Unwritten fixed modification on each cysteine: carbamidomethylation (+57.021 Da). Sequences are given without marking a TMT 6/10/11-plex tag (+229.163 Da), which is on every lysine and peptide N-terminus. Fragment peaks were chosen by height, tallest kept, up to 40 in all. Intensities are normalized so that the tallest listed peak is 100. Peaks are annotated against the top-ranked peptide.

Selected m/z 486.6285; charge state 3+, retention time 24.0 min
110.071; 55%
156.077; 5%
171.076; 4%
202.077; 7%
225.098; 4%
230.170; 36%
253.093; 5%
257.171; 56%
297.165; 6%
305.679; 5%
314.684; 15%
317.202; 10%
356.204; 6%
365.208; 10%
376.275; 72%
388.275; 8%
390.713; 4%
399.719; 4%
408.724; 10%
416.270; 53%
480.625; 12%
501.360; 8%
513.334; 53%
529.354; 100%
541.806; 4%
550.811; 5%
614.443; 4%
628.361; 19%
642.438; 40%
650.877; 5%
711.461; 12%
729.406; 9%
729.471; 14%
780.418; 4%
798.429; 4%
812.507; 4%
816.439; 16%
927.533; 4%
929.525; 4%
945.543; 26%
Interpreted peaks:
y1 +K	376.275
y2 +H	513.334
y2^2	257.171
y3 +D	628.361
y3^2	314.684
y4 +T	729.406
y4^2	365.208
y5 +S	816.439
y5^2	408.724
y6 +L	929.525
b1 +S	317.202
b2 +V	416.270
b3 +L	529.354
b4 +L	642.438
b5 +S	729.471
b7 +TD	945.543
b8^2 +H	541.806
y3-H2O^2	305.679
y4-H2O^2	356.204
y5-H2O	798.429
y5-H2O^2	399.719
b5-H2O	711.461
b6-H2O	812.507
b7-H2O	927.533
a2	388.275
a3	501.360
a4	614.443
precursor-H2O^3	480.625
internal DH-CO	225.098
internal DH	253.093
imm. H	110.071
tag ion	230.170
Rank 1: SVLLSTDHK - 0.99
PTMs: only the fixed ones; Elemental formula: C59[13C]8H114N14[15N]2O19; Monoisotopic mass: 1456.8655 Da; Intensity explained: 94%; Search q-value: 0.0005; Observed mass: 1456.864 Da

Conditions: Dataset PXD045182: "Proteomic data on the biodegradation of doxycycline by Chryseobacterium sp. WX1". Derived from Chryseobacterium sp. P567. The sample: strain: WX1; material: cells; time: 24 h; medium: doxycycline degradation medium. Cleavage enzyme: trypsin. Setup: Orbitrap Exploris 480, HCD.